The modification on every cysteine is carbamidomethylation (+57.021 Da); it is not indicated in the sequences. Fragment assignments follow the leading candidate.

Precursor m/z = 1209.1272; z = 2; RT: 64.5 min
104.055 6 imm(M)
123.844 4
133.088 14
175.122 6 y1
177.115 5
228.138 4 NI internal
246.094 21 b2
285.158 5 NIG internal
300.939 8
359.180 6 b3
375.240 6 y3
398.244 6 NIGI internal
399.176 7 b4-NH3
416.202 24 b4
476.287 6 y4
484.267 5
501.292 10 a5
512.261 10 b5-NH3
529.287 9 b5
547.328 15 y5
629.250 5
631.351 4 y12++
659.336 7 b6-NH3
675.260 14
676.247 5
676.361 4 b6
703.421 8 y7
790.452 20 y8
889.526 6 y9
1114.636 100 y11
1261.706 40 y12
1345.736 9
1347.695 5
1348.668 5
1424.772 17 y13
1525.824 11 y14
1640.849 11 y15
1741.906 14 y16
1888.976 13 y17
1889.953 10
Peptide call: MNIGIFTDTYFPQVSGVATSIR
P(correct): 98%
Next best: -
Elemental formula: C109H169N27O33S
Monoisotopic mass: 2416.2097 Da
Precursor error: +12.5 ppm
Share of listed intensity explained: 82%
Bond coverage: 17 of 21
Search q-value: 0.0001
Order taken from the database: M1-N2, P12-Q13, G16-V17, S20-I21

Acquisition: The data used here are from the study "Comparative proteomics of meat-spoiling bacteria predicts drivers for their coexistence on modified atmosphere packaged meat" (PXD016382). Conditions of this sample: material: bacterial cells; medium: meat simulation medium; time: exponential growth phase. The peptides come from proteins digested with trypsin. Setup: Q Exactive HF-X, HCD.